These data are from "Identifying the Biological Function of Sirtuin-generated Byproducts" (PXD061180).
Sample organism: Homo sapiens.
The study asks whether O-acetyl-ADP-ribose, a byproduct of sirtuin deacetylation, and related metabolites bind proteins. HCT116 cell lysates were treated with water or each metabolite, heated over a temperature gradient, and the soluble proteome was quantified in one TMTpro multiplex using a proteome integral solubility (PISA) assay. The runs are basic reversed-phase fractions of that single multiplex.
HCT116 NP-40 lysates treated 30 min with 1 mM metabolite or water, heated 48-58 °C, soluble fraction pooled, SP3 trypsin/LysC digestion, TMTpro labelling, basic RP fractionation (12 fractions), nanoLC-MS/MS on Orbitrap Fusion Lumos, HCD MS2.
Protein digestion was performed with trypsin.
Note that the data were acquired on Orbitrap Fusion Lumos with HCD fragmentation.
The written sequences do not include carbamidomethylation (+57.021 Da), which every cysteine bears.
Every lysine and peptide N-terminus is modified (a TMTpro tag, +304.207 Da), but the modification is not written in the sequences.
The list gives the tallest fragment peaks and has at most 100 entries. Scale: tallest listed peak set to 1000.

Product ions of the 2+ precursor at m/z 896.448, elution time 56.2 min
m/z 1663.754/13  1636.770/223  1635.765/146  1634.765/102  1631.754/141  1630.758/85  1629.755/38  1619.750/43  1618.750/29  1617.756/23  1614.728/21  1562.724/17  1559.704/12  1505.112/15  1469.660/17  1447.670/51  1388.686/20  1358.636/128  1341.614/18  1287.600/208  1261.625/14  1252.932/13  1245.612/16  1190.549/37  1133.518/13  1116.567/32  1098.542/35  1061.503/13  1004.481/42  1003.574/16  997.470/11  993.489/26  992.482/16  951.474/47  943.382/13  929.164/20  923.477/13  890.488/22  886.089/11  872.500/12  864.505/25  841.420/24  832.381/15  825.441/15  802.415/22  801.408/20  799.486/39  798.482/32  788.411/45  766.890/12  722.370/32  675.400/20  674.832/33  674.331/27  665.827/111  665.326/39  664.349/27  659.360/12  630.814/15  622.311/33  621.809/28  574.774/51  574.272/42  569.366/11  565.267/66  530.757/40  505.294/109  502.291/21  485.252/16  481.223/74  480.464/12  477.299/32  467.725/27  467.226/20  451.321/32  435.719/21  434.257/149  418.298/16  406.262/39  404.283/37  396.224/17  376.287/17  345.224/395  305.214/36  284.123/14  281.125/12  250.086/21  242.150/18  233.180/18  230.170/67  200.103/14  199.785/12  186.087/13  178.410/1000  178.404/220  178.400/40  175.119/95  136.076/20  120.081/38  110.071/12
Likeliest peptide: EAPGEYFFSDGIR
Match confidence: 99%
Molecular formula: C76[13C]7H119N17[15N]2O25
Cleavages seen: 10 of 12
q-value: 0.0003
Protein match: Inosine-5'-monophosphate dehydrogenase 2 (IMPDH2, P12268)
Neutral mass: 1790.881 Da
Cleavage: one end was not made by the enzyme
Order not shown by the fragments: S9-D10, G11-I12
What each peak is: 345.224 y3+, 1287.600 y11+, 434.257 b1+, 1358.636 y12+, 505.294 b2+, 175.119 y1+, 1447.670 b10+, 951.474 b6+, 788.411 b5+, 1004.481 y8+, 406.262 a1+, 120.081 immonium F, 1190.549 y10+, 305.214 whole tag, 1098.542 b7+, 477.299 a2+, 841.420 y7+, 136.076 immonium Y, 1341.614 y12-NH3+, 1245.612 b8+, 284.123 internal-PGE, 1133.518 y9+, 923.477 a6+